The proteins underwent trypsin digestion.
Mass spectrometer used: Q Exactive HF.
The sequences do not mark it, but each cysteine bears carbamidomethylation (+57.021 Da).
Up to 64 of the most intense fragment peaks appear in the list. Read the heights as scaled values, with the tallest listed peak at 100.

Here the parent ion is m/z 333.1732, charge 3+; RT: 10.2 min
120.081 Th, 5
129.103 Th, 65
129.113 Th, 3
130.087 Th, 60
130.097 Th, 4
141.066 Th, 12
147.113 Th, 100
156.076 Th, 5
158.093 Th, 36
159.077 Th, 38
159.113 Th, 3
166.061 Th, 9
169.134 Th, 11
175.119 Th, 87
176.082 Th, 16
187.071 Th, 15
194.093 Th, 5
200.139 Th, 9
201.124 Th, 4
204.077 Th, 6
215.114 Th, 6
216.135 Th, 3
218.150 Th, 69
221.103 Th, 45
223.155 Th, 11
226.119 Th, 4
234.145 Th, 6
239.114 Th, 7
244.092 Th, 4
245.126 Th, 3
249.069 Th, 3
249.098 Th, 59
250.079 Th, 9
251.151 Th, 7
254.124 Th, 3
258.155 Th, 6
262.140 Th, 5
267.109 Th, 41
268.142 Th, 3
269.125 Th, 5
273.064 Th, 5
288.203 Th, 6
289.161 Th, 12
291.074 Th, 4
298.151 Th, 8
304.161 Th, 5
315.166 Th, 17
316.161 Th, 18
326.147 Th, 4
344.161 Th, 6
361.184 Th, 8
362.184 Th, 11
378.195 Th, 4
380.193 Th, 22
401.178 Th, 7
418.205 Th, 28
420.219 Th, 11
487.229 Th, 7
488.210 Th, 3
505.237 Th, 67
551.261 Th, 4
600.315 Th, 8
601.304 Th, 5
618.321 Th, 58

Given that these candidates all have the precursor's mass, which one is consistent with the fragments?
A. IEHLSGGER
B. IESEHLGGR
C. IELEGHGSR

A

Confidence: 99%
Fragment matches: Imm-R = 129.11 | y1-NH3 = 158.09 | y1 = 175.12 | GGE internal = 244.09 | y2 = 304.16 | LSGG internal = 315.17 | y3-NH3 = 344.16 | y3 = 361.18 | b3-H2O = 362.18 | y7++ = 378.20 | b3 = 380.19 | y4-NH3 = 401.18 | y4 = 418.21 | y5-H2O = 487.23 | y5-NH3 = 488.21 | y5 = 505.24 | y6-H2O = 600.32 | y6 = 618.32